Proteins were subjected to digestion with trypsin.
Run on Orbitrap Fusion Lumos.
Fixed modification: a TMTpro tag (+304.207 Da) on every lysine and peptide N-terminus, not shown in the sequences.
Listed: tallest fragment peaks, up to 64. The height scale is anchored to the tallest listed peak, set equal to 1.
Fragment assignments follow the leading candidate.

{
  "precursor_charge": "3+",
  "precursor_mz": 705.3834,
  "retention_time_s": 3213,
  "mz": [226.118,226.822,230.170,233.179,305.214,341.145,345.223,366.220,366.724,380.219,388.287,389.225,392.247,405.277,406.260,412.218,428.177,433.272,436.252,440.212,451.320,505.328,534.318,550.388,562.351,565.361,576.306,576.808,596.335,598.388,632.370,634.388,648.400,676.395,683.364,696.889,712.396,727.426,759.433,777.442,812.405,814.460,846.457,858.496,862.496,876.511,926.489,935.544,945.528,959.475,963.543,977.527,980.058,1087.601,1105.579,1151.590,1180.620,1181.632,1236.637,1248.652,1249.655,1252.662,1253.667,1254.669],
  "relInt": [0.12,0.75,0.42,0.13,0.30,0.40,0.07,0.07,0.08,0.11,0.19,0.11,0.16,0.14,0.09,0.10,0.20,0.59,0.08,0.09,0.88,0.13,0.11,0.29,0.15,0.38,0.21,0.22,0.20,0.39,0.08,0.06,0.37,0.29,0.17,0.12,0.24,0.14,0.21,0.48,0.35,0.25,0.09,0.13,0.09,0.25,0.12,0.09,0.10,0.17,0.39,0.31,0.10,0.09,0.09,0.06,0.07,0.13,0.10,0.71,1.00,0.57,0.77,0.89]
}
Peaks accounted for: 451.320: y1+; 565.361: y2+; 712.396: y3+; 926.489: y5+; 576.306: y7++; 392.247: b1+; 505.328: b2+; 562.351: b3+; 676.395: b4+; 777.442: b5+; 876.511: b6+; 963.543: b7+; 862.496: y5-CH4SO+; 1087.601: y7-CH4SO+; 759.433: b5-H2O+; 858.496: b6-H2O+; 945.528: b7-H2O+; 648.400: a4+; 935.544: a7+; 341.145: int(PQD); 412.218: int(VSPQ); 428.177: int(SPQD); 440.212: int(PQDV); 305.214: intact tag; 576.808: y7++ isotope
Assignment: SIGNTVSPQDVM[+15.9949]NK
Match probability: 99%
Competing matches: none close
PTMs: oxidation on M12
Chemical formula: C77[13C]14H154N20[15N]4O30S
Calculated monoisotopic mass: 2113.1334 Da
Error: -2.4 ppm
Share of listed intensity explained: 37%
Bond coverage: 11 of 13
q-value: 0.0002
Measured neutral mass: 2113.128 Da